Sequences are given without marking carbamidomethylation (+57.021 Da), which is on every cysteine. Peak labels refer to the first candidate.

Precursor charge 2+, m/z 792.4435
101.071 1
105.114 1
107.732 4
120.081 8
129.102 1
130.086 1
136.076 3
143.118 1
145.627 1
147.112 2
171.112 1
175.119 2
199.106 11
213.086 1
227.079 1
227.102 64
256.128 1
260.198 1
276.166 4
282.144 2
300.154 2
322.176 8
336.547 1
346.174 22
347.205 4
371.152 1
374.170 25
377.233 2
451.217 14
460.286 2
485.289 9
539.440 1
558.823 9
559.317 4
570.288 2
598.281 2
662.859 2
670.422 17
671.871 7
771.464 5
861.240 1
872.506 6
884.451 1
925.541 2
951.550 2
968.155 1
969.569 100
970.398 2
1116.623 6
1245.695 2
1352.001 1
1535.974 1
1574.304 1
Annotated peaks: 175.119 is y1 +R, 276.166 is y2 +T, 347.205 is y3 +A, 460.286 is y4 +I, 670.422 is y6 +PI, 771.464 is y7 +T, 872.506 is y8 +T, 969.569 is y9 +P, 485.289 is y9^2, 1116.623 is y10 +F, 558.823 is y10^2, 1245.695 is y11 +E, 671.871 is y12^2 +P, 377.233 is y7-H2O^2, 951.550 is y9-H2O, 662.859 is y12-H2O^2, 322.176 is b3-NH3, 451.217 is b4-NH3, 598.281 is b5-NH3, 101.071 is a1, 171.112 is int(PT-CO), 199.106 is int(PT), 227.102 is int(PE), 282.144 is int(PTT-H2O), 300.154 is int(PTT), 346.174 is int(FPT), 374.170 is int(PEF), 120.081 is imm. F
Proposed peptide: QIPEFPTTPIIATR (0.99)
Mods: none | Chemical formula: C73H118N18O21 | Monoisotopic mass: 1582.8719 Da | Mass error: +0.3 ppm | Share of listed intensity explained: 90% | Backbone bonds with an ion: 11 of 13 | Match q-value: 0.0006 | Protein match: Transketolase (tkt-1, Q556J0) | Protein positions: 346-359 | Species: Dictyostelium discoideum

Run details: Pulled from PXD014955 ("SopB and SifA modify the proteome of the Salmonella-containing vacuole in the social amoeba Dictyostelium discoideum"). Organisms in this study: Dictyostelium discoideum and Salmonella enterica subsp. enterica serovar Typhimurium str. 14028S. Sample conditions: fraction: gel slice 4. The peptides result from digestion with trypsin. The mass spectrometer used was Q Exactive, with HCD as the fragmentation method.